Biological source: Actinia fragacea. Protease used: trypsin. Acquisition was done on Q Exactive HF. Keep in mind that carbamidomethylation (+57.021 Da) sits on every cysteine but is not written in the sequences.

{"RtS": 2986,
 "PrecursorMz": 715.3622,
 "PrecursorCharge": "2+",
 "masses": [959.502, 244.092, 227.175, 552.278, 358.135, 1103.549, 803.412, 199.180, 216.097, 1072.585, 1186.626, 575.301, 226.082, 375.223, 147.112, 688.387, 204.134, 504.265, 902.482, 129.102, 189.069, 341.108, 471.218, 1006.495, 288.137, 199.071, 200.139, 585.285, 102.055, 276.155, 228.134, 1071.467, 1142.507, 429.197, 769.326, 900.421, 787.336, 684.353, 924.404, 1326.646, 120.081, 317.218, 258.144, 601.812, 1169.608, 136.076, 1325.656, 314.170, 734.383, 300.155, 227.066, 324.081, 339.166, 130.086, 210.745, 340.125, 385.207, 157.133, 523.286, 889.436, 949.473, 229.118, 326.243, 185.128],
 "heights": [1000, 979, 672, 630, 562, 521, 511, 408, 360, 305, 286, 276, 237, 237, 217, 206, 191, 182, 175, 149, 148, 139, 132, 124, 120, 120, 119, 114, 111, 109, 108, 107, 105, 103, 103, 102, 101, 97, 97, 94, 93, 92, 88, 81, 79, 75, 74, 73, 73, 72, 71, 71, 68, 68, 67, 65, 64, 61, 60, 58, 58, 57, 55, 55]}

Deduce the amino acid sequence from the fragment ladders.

In neutral form, the 2+ precursor at m/z 715.3622 has a mass of 1428.710 Da.

y series, read from the C-terminus, starting from water plus a proton (19.018):
y1 147.112: +128.094 = K
y2 276.155: +129.043 = E
y3 375.223: +99.068 = V
y4 504.265: +129.042 = E
y5 575.301: +71.036 = A
y6 688.387: +113.086 = L/I
y7 803.412: +115.025 = D
y8 902.482: +99.070 = V
y9 959.502: +57.020 = G
y10 1072.585: +113.083 = L/I
y11 1186.626: +114.041 = N
From the last y ion to the intact peptide (MH+): 243.09 = tentatively D + Q, or E + N, or G + W, order unknown

The b series goes from the N-terminus, and its starting value is a proton (1.007):
b2 244.092: +243.085 = tentatively D + Q, or E + N, or G + W, order unknown
b3 358.135: +114.043 = N
b4 471.218: +113.083 = L/I

That gives [gap 243.085]NLGVDLAEVEK; these steps do not settle the rest. I and L are not distinguished.

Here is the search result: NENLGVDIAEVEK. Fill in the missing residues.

NE weighs 243.086, for the gap of 243.085.
Calculated mass 1428.710 Da; observed 1428.710 Da.

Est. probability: 99%
Peak assignments: 102.055 Imm-E; 129.102 y1-H2O; 130.086 y1-NH3; 147.112 y1; 157.133 IA-CO internal; 185.128 IA internal; 200.139 NL-CO internal; 216.097 a2; 226.082 b2-H2O; 227.066 b2-NH3; 228.134 NL internal; 229.118 DI internal; 244.092 b2; 258.144 y2-H2O; 276.155 y2; 300.155 DIA internal; 314.170 IAE internal; 340.125 b3-H2O; 341.108 b3-NH3; 358.135 b3; 375.223 y3; 385.207 LGVD internal; 429.197 DIAE internal; 471.218 b4; 504.265 y4; 575.301 y5; 688.387 y6; 803.412 y7; 902.482 y8; 959.502 y9; 1072.585 y10; 1169.608 y11-NH3; 1186.626 y11
Looks chimeric with: LIVPGSQCGSIIGK, charge 2, m/z 714.90; its peaks: 204.134 y2; 227.175 b2; 317.218 y3; 326.243 b3; 734.383 y7; 949.473 y9; 1006.495 y10; 1103.549 y11